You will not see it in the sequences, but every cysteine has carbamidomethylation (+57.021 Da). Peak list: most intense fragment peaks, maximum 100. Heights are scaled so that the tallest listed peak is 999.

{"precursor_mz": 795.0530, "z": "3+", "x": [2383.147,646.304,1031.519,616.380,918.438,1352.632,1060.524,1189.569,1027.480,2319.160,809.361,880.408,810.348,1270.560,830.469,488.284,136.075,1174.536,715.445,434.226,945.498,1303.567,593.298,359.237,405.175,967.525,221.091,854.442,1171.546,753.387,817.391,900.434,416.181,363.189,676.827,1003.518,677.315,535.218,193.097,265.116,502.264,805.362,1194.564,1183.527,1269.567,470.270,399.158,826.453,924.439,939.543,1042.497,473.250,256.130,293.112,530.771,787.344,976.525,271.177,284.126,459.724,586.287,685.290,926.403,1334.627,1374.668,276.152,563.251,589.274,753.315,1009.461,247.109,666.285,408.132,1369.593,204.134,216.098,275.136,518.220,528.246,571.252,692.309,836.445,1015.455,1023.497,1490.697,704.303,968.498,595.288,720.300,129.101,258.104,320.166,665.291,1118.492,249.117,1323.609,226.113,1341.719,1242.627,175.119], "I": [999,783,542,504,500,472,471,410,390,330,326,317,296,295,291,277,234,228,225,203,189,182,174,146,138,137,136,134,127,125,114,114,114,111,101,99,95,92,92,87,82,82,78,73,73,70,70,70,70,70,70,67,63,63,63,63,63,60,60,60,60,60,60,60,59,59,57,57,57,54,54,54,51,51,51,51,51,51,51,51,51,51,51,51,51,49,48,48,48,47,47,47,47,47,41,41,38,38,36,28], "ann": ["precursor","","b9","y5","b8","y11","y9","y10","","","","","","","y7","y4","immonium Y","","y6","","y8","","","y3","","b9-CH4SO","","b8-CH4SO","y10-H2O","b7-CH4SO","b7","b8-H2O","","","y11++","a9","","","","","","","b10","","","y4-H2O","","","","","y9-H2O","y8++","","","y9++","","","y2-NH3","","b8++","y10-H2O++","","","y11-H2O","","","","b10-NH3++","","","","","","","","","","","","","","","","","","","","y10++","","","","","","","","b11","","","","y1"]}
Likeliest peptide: LGLM(ox)RDDTIYEDDDVKEAIR - confident, 99%
Modified residues: oxidation on M4
Calculated mass: 2382.1373 Da
Precursor mass error: -0.1 ppm
Matched intensity: 50%
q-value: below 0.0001
Source protein: Cytochrome b-c1 complex subunit 7 (UQCRB, A0A4X1U2M7)
Position in protein: 30-49
Taxon: Sus scrofa
Observed mass: 2382.137 Da
Order not shown by the fragments: L1-D7, A18-I19

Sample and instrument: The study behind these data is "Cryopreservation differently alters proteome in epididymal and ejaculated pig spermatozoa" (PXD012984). The sample comes from Sus scrofa domesticus. Sample details: material: spermatozoa. The digesting enzyme was trypsin. Source instrument: TripleTOF 5600.